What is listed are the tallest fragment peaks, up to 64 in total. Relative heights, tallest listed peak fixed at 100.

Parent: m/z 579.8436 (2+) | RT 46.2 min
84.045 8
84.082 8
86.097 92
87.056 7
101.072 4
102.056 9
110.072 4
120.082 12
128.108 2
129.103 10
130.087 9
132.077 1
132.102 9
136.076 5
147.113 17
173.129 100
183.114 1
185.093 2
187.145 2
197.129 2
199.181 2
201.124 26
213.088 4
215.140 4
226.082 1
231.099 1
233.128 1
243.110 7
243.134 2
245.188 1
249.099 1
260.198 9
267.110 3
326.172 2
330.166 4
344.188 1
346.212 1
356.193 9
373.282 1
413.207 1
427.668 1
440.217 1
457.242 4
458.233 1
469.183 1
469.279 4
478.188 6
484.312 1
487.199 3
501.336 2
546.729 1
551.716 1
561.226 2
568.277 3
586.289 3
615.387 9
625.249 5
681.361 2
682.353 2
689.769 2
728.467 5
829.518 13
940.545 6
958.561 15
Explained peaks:
y1	147.113
y2	260.198
y3	373.282
y4	501.336
y5	615.387
y6	728.467
y7	829.518
y8	958.561
b2	201.124
b3	330.166
y1-18	129.103
y1-17	130.087
y4-17	484.312
y8-18	940.545
b2-18	183.114
b4-18	413.207
a2	173.129
internal TL-28	187.145
internal TL-18	197.129
internal ET-18	213.088
internal TL	215.140
internal ET	231.099
internal NQ	243.110
internal LE	243.134
internal LNQ	356.193
internal TLNQ	457.242
internal LNQI	469.279
imm. E-18	84.045
imm. K-17	84.082
imm. L/I	86.097
imm. N	87.056
imm. Q	101.072
imm. E	102.056
Likeliest peptide: SLETLNQIIK (99%)
Modified residues: none
Formula: C51H91N13O17
Precursor mass error: +6.1 ppm
Cleavages seen: 8 of 9
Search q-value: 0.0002
Measured neutral mass: 1157.673 Da

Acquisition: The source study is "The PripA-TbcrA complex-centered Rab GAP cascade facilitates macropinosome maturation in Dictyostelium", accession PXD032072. Source species: Dictyostelium discoideum. Protease: trypsin. Peptides were fragmented with HCD and the spectra were recorded on Q Exactive.